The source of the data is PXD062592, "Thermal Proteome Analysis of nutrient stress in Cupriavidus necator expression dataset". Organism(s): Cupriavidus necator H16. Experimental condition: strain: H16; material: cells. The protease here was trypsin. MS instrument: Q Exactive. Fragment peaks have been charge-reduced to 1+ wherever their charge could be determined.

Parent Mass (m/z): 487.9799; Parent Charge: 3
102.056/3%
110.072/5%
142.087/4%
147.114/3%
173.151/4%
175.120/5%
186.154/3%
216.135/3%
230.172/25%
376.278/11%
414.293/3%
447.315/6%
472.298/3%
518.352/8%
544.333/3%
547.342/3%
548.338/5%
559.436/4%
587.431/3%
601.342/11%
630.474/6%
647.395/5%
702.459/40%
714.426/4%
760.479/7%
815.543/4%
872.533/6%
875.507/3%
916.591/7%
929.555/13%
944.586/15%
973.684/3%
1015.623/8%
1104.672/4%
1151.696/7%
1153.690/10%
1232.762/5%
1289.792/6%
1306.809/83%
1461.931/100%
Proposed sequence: (+229.16)-K(+229.16)DLEAAK(+229.16)
Probability correct: 99%
Modifications: a TMT 6/10/11-plex tag on the N-terminus, a TMT 6/10/11-plex tag on K1 and a TMT 6/10/11-plex tag on K7
Formula: C57[13C]12H119N12[15N]3O18
Precursor mass error: +0.5 ppm
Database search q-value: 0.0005
Observed mass: 1460.918 Da
Peak assignments:
mz,ion
376.278,y1
447.315,y2
518.352,y3
647.395,y4
760.479,y5
875.507,y6
587.431,b1
702.459,b2
815.543,b3
944.586,b4
1015.623,b5
559.436,a1
916.591,a4
1461.931,precursor
102.056,imm E
230.172,tag ion